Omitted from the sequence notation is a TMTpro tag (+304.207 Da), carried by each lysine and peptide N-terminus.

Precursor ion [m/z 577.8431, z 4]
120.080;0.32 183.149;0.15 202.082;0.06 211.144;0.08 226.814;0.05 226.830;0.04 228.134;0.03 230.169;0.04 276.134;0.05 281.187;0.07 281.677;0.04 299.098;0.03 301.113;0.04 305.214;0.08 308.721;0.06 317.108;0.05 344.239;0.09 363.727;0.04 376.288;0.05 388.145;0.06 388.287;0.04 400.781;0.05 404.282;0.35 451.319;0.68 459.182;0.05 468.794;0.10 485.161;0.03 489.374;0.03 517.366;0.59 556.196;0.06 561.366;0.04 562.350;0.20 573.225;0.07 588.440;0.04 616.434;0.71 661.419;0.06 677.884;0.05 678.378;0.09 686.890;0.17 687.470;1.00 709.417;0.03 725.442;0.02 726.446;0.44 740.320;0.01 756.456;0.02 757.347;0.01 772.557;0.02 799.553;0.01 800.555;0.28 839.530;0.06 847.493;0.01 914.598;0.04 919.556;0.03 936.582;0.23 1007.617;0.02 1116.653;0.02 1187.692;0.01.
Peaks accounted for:
- y1 +K, 451.32
- y3 +FQ, 726.45
- y3 2+, 363.73
- y4 +I, 839.53
- y5 +P, 936.58
- y5 2+, 468.79
- y6 +A, 1007.62
- b1 +V, 404.28
- b2 +I, 517.37
- b3 +V, 616.43
- b4 +A, 687.47
- b5 +I, 800.56
- b6 +N, 914.60
- b8 +SD, 1116.65
- b9 +A, 1187.69
- y2-H2O, 561.37
- y2-NH3, 562.35
- y2-NH3 2+, 281.68
- y3-NH3, 709.42
- y5-NH3, 919.56
- a1, 376.29
- a2, 489.37
- a3, 588.44
- a5, 772.56
- internal PI-CO, 183.15
- internal NS, 202.08
- internal PI, 211.14
- internal IN, 228.13
- internal FQ, 276.13
- internal NSD-H2O, 299.10
- internal DAN, 301.11
- internal NSD, 317.11
- internal NSDA, 388.15
- Imm-F, 120.08
- intact tag, 305.21
Interpretation: VIVAINSDANAPIFQK
Certainty: confident, 99%
Lower-ranked matches: nothing close
Modified residues: only the fixed ones
Chemical formula: C93[13C]14H176N22[15N]4O29
Theoretical neutral mass: 2307.3448 Da
Precursor mass error: -0.6 ppm
Bond coverage: 13 of 15
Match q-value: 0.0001
Source protein: Electron transfer flavoprotein subunit alpha (etfA, Q6MRQ3)
Measured neutral mass: 2307.343 Da
Stretches of unproven order: S7-D8, F14-Q15

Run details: The sample was obtained from Bdellovibrio bacteriovorus HD100. Cleaved with trypsin. The instrument in this experiment was Orbitrap Fusion Lumos.